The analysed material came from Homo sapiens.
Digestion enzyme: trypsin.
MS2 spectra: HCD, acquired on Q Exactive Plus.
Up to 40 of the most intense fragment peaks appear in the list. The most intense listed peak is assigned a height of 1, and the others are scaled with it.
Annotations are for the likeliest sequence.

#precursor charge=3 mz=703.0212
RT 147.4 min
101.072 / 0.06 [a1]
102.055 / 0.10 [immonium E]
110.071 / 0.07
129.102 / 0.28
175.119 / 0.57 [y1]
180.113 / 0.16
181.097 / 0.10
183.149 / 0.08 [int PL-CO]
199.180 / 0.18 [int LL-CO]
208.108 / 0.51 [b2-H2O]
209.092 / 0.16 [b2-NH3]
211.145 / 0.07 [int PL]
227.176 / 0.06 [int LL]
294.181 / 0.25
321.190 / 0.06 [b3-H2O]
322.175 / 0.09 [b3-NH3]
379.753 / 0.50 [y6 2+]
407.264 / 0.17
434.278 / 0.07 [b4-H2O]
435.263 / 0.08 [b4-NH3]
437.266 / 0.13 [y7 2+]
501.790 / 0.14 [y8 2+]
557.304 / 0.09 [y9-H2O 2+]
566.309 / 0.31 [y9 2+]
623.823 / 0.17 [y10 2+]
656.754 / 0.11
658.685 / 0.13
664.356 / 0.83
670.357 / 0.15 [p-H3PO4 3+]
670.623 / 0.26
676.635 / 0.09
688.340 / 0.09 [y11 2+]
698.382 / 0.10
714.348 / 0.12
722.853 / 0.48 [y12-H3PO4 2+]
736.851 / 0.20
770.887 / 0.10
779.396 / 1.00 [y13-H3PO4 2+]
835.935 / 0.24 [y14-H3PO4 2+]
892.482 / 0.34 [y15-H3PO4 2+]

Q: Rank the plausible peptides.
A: {"QPLLLS(ph)EDEEDTKRVVR": "99%"}

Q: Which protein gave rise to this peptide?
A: Eukaryotic translation initiation factor 3 subunit C-like protein (EIF3CL, B5ME19), residues 34 to 50; the same sequence is also encoded elsewhere (other genes: 1).

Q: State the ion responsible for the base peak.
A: m/z: 779.396 | Ion: y13-H3PO4 2+ | Description: the last 13 residues (LSEDEEDTKRVVR), charge 2+ after loss of phosphoric acid

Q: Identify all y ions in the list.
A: y1, y6, y7, y8, y9, y10 and y11.

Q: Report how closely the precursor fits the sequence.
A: The expected m/z is 703.0192, making the error +2.8 ppm.